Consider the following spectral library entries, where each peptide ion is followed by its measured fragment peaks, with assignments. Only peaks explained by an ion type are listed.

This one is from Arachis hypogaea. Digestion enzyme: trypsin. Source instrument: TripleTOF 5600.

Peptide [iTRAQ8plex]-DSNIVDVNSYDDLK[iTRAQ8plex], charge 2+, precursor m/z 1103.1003
420.242[970] <b(1)>
451.314[210] <y(1)>
507.268[371] <b(2)>
564.406[368] <y(2)>
621.315[942] <b(3)>
679.433[999] <y(3)>
706.408[365] <a(4)>
734.412[444] <b(4)>
833.467[968] <b(5)>
948.498[888] <b(6)>
1044.558[467] <y(6)>
1047.563[446] <b(7)>
1094.089[314] <p-H2O 2+>
1094.570[367] <p-NH3 2+>
1158.616[659] <y(7)>
1161.625[320] <b(8)>
1257.676[338] <y(8)>
1372.683[321] <y(9)>
1393.689[258] <b(10)-H2O>
1471.765[397] <y(10)>
Estimated confidence: near certain

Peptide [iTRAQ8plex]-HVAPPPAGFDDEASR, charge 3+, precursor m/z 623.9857
158.090[261] <y(1)-NH3>
333.183[287] <y(3)>
442.266[999] <b(1)>
462.229[237] <y(4)>
541.343[262] <b(2)>
577.268[369] <y(5)>
612.379[541] <b(3)>
692.286[169] <y(6)>
769.391[161] <b(12) 2+>
1064.447[323] <y(10)>
1161.523[513] <y(11)>
1258.567[278] <y(12)>
Estimated confidence: near certain